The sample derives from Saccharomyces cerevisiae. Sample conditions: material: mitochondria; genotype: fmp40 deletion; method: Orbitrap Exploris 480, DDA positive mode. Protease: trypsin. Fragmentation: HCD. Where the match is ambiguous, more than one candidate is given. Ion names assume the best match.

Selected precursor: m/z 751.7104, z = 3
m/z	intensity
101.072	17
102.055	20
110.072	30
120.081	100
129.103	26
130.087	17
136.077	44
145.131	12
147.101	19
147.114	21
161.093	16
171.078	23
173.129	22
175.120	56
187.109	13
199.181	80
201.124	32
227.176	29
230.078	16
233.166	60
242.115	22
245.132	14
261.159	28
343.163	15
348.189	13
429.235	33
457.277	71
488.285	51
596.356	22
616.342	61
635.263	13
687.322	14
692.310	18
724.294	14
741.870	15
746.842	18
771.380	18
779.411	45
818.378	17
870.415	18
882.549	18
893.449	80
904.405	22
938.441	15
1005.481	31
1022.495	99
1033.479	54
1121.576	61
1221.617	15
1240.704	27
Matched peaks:
175.120,y1 +R
488.285,y4 +ALE
616.342,y5 +Q
779.411,y6 +Y
893.449,y7 +N
1022.495,y8 +E
1121.576,y9 +V
741.870,y12^2+ +FDV
227.176,b2 +II
429.235,b4 +SD
771.380,b7 +IDN
1033.479,b9 +FD
1005.481,y8-NH3
199.181,a2
173.129,internal-IS-CO
201.124,internal-IS
230.078,internal-DN
343.163,internal-IDN
101.072,Q immonium
102.055,E immonium
120.081,F immonium
136.077,Y immonium
Suggested sequence: IISDIDNFDVVENYQALER
Confidence: very high, 99%
Mods: none | Chemical formula: C99H153N25O35 | Explained intensity: 61% | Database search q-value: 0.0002 | Species: Saccharomyces cerevisiae | Neutral mass: 2252.109 Da